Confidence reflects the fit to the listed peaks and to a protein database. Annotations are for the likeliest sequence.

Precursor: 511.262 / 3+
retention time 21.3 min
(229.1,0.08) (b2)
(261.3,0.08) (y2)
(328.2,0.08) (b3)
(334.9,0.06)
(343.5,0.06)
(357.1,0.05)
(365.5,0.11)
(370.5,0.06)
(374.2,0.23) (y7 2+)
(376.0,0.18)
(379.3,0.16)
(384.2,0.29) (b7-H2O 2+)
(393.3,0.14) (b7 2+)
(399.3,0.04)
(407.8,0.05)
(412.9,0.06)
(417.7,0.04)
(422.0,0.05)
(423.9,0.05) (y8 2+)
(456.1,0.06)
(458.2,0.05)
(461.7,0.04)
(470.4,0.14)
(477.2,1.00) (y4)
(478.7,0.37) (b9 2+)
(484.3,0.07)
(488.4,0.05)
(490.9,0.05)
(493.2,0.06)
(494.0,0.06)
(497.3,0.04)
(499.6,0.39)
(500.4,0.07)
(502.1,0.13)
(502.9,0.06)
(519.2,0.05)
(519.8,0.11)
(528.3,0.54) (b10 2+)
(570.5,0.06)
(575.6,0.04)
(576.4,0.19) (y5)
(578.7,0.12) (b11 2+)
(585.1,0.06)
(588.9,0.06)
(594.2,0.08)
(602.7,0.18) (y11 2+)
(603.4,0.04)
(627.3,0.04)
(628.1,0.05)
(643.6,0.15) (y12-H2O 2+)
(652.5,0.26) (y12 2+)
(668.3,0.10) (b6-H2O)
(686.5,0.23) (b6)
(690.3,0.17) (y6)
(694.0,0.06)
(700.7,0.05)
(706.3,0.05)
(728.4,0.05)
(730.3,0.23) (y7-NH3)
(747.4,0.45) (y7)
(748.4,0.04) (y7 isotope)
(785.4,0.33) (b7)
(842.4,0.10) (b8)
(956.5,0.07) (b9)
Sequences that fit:
- [Carbamidomethyl]-GNVKETVGNVTDNK (65%)

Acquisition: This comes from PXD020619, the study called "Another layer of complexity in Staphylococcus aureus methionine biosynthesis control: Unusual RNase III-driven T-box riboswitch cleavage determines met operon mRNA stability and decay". Sample from Staphylococcus aureus subsp. aureus str. Newman. Sample details: strain: Newman; material: cells; medium: chemically defined medium without methionine; treatment: methionine addition after methionine deprivation; dose: 10 mM methionine; time: 60 min after methionine addition; method: Orbitrap Elite, label-free. Cleavage enzyme: trypsin. Acquired with CID fragmentation. Fragment masses are of low resolution, good to about 0.5 m/z.